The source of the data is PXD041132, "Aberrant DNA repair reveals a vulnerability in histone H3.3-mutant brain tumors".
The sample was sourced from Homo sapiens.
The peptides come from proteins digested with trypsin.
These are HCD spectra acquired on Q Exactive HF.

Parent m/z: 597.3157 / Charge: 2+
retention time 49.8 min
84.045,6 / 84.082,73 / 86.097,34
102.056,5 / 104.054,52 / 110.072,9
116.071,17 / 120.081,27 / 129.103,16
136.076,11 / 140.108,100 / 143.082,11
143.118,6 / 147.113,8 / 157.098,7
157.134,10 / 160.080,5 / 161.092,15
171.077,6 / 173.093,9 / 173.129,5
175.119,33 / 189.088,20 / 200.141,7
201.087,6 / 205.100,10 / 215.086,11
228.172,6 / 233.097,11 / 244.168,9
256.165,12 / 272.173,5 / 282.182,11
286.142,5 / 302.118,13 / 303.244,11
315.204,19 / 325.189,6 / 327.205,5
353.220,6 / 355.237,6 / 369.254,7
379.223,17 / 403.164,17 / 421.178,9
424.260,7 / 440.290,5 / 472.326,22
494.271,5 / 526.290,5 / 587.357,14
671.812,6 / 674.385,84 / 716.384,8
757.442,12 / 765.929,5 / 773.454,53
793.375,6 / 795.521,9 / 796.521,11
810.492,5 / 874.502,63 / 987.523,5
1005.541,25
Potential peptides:
1. STMTVSDAILR (confidence 99%)
Elemental formula: C49H88N14O18S
Calculated mass: 1192.6122 Da
Mass error: +3.9 ppm
Matched intensity: 47%
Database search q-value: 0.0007
Measured neutral mass: 1192.617 Da
Residues the ladder does not order: S1-T2, A8-L10
Annotated peaks: 86.097 immonium L/I, 104.054 immonium M, 161.092 a(2), 171.077 b(2)-H2O, 175.119 y(1), 189.088 b(2), 205.100 int(TM-CO), 215.086 int(TM-H2O), 233.097 int(TM), 302.118 b(3)-H2O, 403.164 b(4)-H2O, 421.178 b(4), 472.326 y(4), 494.271 y(9)-H2O 2+, 587.357 y(5), 674.385 y(6), 773.454 y(7), 874.502 y(8), 1005.541 y(9)